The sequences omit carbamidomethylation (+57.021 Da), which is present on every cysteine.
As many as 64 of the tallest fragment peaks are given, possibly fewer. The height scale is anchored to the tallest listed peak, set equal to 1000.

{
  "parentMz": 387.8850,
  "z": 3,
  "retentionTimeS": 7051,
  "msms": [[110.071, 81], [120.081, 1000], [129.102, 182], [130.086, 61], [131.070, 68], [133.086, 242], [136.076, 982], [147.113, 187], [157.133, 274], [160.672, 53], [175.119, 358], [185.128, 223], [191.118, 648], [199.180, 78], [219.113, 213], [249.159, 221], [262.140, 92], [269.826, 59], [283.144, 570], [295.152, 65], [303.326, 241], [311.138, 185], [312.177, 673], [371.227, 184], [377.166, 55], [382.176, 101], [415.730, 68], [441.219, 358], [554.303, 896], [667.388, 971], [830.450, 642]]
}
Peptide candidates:
- IAFYLLEHR [99%]
Modifications: none
Formula: C56H84N14O13
Monoisotopic mass: 1160.6342 Da
Error: -0.9 ppm
Bond coverage: 7 of 8
Precursor neutral mass: 1160.633 Da
Interpreted peaks: H immonium 110.07, F immonium 120.08, Y immonium 136.08, a2 157.13, y1 175.12, b2 185.13, int(AF-CO) 191.12, int(AF) 219.11, int(FY-CO) 283.14, y2-NH3 295.15, int(FY) 311.14, y2 312.18, int(AFY) 382.18, y6++ 415.73, y3 441.22, y4 554.30, y5 667.39, y6 830.45

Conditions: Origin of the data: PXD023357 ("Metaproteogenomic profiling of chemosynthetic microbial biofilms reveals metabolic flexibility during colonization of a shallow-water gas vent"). Experimental condition: organism: microbial mat metagenome (Epsilon- and Gammaproteobacteria); material: filamentous microbial biofilm; setting: shallow-water marine gas vent, about 3 m depth; extract: total protein, Laemmli buffer and urea, in-gel trypsin digest; method: label-free nanoLC-MS/MS, C18, Q Exactive HF, data-dependent acquisition. For digestion, trypsin was used.